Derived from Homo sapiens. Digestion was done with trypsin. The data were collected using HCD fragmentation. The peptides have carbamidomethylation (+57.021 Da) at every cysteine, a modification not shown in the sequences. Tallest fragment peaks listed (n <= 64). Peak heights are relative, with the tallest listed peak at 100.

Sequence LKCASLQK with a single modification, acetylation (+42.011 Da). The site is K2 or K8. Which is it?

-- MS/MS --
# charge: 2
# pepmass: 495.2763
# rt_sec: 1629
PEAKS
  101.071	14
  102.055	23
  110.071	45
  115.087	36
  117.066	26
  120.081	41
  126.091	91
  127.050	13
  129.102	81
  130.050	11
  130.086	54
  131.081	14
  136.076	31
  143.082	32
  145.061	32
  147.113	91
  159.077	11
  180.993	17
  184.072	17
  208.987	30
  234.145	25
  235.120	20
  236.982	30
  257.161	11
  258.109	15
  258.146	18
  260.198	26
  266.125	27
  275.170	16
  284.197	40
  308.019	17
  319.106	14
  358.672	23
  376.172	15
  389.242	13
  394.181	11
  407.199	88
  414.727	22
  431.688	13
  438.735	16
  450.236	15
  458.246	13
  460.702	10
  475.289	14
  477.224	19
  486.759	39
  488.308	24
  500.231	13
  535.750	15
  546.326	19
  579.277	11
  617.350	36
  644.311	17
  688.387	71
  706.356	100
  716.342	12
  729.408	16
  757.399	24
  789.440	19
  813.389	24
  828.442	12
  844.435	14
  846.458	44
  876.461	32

Take y(1) at 147.113, b(2) at 284.197 and y(6) at 706.356: this evidence fits K2 and not K8. The site is K2: LK(+42.01)CASLQK.

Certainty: fairly high
Marked peaks: 147.113 (y(1) +K) | 275.170 (y(2) +Q) | 475.289 (y(4) +SL) | 546.326 (y(5) +A) | 706.356 (y(6) +C) | 876.461 (y(7) +K(+42.01)) | 438.735 (y(7)(2+)) | 284.197 (b(2) +LK(+42.01)) | 129.102 (y(1)-H2O) | 130.086 (y(1)-NH3) | 257.161 (y(2)-H2O) | 258.146 (y(2)-NH3) | 486.759 (parent-NH3(2+)) | 319.106 (internal-CAS) | 101.071 (imm(Q)) | 126.091 (imm(K(ac)-NH3))